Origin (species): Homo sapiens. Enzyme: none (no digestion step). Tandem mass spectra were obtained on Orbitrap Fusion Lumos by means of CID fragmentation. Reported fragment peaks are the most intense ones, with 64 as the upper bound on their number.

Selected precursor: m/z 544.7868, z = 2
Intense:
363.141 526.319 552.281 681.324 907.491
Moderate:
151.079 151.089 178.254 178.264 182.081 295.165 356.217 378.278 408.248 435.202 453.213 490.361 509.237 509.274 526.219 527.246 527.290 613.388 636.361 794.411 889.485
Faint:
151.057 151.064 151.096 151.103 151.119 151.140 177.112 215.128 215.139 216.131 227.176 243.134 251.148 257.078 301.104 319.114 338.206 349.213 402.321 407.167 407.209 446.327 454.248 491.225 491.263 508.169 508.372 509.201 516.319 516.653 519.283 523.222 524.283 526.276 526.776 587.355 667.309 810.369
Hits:
* SFAFVELLY	0.99
Formula: C55H77N9O14
Theoretical neutral mass: 1087.5590 Da
Precursor mass error: +0.0 ppm
Intensity explained: 40%
Protein: Zinc transporter 7 (SLC30A7, Q8NEW0)
Protein's organism: Homo sapiens
Interpreted peaks: y1 at 182.081, y2 at 295.165, int(ELL-H2O) at 338.206, int(ELL) at 356.217, y3 at 408.248, b4-H2O at 435.202, b4 at 453.213, y4-H2O at 519.283, a5 at 524.283, b5 at 552.281, y5 at 636.361, b6 at 681.324, b7 at 794.411, b8-H2O at 889.485, b8 at 907.491